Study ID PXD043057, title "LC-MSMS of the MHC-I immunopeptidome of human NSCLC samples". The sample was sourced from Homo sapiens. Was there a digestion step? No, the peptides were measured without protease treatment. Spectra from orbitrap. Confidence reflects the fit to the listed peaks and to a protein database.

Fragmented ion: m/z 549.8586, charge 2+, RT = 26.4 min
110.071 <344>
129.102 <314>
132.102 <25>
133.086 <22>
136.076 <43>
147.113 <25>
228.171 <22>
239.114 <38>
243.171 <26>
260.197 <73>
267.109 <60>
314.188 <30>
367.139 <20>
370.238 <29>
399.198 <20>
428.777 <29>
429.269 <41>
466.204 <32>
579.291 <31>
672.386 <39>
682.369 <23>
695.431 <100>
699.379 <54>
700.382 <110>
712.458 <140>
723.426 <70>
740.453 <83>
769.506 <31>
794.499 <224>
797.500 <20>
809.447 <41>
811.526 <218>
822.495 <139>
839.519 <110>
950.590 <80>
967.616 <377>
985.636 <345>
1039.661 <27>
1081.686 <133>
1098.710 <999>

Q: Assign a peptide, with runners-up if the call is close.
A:
1. RRKEGIVKL	99%

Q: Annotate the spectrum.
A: y1 132.102 | y2 260.197 | b5^2+ 314.188 | b6 740.453 | b7 839.519 | b8 967.616 | y2-NH3 243.171 | b6-NH3 723.426 | b7-NH3 822.495 | b8-NH3 950.590 | a6 712.458 | a7 811.526 | precursor 1098.710